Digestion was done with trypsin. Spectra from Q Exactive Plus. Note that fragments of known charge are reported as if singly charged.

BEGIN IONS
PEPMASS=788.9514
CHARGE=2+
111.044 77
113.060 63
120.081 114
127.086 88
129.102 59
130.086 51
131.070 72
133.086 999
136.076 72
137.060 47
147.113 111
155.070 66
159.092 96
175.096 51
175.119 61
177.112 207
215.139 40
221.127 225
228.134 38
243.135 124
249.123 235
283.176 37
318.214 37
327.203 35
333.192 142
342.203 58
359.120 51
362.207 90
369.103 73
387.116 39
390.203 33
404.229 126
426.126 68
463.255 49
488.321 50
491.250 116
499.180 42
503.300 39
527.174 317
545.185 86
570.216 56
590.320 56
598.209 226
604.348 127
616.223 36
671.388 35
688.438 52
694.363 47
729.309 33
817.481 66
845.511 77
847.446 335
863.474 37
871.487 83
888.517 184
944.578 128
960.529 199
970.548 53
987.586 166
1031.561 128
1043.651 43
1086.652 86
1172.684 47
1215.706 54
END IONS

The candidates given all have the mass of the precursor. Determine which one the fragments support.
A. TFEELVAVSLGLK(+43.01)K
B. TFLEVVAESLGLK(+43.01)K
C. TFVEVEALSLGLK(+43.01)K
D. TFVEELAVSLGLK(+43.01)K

Option: B; peptide: TFLEVVAESLGLK(+43.01)K. Looking at matched b and y ions, we get 5 for A, 13 for B, 5 for C and 5 for D.

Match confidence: probable, 90%
Peak labels: 147.113 is y1; 318.214 is y2; 488.321 is y4; 688.438 is y6; 817.481 is y7; 888.517 is y8; 987.586 is y9; 1086.652 is y10; 1215.706 is y11; 249.123 is b2; 362.207 is b3; 491.250 is b4; 590.320 is b5; 129.102 is y1-H2O; 130.086 is y1-NH3; 871.487 is y8-NH3; 970.548 is y9-NH3; 221.127 is a2; 463.255 is a4; 342.203 is internal-LEV; 390.203 is internal-FLE; 120.081 is imm. F